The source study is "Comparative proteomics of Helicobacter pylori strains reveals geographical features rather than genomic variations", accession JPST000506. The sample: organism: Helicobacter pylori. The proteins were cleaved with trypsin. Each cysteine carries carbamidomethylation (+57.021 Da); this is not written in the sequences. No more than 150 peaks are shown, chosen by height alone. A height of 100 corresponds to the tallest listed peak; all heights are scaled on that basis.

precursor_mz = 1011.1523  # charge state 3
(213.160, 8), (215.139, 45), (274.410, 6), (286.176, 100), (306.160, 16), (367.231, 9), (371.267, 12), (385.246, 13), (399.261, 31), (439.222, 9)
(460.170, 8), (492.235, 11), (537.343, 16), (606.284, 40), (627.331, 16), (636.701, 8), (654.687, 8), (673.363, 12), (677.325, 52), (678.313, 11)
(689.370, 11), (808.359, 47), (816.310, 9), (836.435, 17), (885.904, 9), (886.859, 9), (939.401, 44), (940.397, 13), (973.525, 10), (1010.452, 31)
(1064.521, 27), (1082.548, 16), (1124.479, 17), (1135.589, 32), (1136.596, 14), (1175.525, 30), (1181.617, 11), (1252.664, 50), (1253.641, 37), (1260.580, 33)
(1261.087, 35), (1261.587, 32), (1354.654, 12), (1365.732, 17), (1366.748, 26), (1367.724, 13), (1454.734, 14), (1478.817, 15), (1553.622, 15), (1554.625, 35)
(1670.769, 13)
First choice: GVELSSHLTSAVALIGDEQNAMMANWMR (highly likely)
Modifications: none
Elemental formula: C128H207N37O42S3
Precursor error: -0.4 ppm
Explained intensity: 36%
Backbone bonds with an ion: 12 of 27
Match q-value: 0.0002
Organism: Helicobacter pylori
Observed mass: 3030.435 Da
Residues whose order the peaks leave open: G1-A11, G16-Q19, N20-A21, M27-R28
Peak annotations:
306.160,y2
492.235,y3
606.284,y4
677.325,y5
808.359,y6
939.401,y7
940.397,y7 iso1
1064.521,b11-H2O
1082.548,b11
1124.479,y9
1181.617,b12
1252.664,b13
1354.654,b26-H2O^2+
1365.732,b14
1478.817,b15
1553.622,y13